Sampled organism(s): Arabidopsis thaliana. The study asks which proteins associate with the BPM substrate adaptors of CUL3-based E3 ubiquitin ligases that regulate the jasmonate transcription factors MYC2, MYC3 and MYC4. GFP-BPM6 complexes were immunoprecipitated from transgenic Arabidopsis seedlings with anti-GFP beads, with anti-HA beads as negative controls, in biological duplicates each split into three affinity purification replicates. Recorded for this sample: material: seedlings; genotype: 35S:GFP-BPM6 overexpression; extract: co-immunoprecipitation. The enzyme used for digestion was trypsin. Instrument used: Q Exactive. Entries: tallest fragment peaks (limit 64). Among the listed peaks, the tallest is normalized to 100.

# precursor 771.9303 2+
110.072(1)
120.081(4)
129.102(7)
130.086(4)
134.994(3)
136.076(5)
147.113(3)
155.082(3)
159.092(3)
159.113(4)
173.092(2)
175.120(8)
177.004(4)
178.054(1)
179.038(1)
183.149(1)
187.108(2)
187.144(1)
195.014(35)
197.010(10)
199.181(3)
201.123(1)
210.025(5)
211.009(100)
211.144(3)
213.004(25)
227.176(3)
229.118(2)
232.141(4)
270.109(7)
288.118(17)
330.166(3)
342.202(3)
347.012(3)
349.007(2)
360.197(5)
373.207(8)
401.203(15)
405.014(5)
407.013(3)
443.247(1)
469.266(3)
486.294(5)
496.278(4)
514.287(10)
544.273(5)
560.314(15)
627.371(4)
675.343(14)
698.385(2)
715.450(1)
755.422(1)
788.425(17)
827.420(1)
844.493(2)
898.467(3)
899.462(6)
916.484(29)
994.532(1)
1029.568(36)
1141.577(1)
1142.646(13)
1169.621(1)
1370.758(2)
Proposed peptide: ATDLLLQLDSIQGR
Est. probability: 0.99
Competing matches: none in contention
Formula: C66H115N19O23; Intensity explained: 49%; Bond coverage: 11 of 13; Precursor neutral mass: 1541.846 Da
Peak annotations:
b2-H2O 155.082
b2 173.092
y1 175.120
int. LL-CO 199.181
int. SI 201.123
int. LL 227.176
int. DL 229.118
y2 232.141
b3-H2O 270.109
b3 288.118
int. TDL 330.166
int. DLL 342.202
y3 360.197
a4 373.207
b4 401.203
int. TDLL 443.247
a5 486.294
b5-H2O 496.278
b5 514.287
y5 560.314
b6 627.371
y6 675.343
b7 755.422
y7 788.425
y8-H2O 898.467
y8-NH3 899.462
y8 916.484
y9 1029.568
y10 1142.646
y12 1370.758